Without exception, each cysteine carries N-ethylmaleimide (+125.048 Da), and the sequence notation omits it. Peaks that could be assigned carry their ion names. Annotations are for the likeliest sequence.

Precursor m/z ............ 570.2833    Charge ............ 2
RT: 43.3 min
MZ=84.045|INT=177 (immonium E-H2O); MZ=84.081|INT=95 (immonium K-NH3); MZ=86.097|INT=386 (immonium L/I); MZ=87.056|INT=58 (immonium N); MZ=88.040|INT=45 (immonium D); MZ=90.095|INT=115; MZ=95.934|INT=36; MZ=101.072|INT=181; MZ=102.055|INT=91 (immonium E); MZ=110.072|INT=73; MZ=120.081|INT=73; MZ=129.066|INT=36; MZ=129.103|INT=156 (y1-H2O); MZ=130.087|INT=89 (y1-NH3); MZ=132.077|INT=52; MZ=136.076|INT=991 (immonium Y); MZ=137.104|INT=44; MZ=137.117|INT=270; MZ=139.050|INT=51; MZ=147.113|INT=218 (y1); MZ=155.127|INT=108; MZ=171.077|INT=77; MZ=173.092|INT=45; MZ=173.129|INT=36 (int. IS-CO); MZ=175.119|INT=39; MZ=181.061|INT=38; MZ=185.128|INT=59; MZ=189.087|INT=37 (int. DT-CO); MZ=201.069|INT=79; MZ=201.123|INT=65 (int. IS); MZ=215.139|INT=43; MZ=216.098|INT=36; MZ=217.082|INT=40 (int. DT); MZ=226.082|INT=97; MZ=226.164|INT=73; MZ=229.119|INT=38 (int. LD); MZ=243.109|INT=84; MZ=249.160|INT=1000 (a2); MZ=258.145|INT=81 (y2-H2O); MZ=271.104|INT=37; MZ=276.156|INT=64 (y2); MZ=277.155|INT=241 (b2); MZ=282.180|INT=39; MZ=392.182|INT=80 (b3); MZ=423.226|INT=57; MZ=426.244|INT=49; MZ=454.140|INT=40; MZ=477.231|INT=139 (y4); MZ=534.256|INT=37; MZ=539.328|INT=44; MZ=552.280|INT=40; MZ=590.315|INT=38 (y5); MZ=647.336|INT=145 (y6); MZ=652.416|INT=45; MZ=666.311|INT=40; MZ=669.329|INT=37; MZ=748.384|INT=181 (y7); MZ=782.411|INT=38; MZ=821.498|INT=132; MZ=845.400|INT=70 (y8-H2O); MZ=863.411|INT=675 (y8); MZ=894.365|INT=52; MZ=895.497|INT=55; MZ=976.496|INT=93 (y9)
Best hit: YLDTGISNEK (confidence 99%)
Molecular formula: C49H78N12O19; Calculated mass: 1138.5506 Da; Error: +1.3 ppm; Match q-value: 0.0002; Organism: Drosophila melanogaster; Precursor neutral mass: 1138.552 Da; Order not shown by the fragments: S7-N8

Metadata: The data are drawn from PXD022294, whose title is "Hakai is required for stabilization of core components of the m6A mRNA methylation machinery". Sample source (organism): Drosophila melanogaster. Recorded for this sample: strain: S2R+; material: cells; silac mix: Hakai knockdown (heavy) vs lacZ control knockdown (light), forward. enzyme=trypsin. MS instrument: Q Exactive Plus | fragmentation: HCD.